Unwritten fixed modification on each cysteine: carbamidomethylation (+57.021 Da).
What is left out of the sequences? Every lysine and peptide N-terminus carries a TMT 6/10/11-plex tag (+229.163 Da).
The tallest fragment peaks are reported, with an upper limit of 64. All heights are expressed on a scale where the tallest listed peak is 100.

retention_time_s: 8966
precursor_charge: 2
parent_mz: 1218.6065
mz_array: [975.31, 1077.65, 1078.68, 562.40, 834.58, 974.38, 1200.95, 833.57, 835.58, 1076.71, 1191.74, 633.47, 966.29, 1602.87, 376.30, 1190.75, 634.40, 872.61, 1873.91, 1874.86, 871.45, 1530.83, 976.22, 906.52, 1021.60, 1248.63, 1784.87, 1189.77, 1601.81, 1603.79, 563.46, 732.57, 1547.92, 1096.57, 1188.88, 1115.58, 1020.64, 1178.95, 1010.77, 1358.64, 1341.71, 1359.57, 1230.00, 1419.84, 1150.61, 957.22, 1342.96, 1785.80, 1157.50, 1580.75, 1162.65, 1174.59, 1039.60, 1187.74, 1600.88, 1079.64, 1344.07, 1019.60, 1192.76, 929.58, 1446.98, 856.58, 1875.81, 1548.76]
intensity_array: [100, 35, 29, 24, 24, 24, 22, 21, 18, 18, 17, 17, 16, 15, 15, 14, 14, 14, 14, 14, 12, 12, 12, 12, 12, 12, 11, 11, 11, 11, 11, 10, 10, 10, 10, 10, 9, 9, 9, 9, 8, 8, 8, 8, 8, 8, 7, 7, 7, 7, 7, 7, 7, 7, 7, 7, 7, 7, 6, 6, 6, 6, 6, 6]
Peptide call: LASEILMQNWDAAMEDLTR
Certainty: strong, 90%
Runners-up: n/a
Theoretical neutral mass: 2435.2028 Da; Bond coverage: 5 of 18; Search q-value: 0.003; Protein's organism: Homo sapiens; Order taken from the database: L1-L6, M7-W10, A13-M14, E15-R19
Peak labels:
- 633.47: y5
- 856.58: b6
- 906.52: y8
- 1021.60: y9
- 1530.83: b11
- 1580.75: y13
- 1601.81: b12

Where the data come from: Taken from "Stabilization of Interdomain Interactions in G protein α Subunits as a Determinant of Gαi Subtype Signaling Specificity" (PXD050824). The sample was prepared from Homo sapiens. The peptides come from proteins digested with trypsin. Instrument = Orbitrap Fusion; fragmentation = CID. MS2 resolution: low (0.5 m/z tolerance).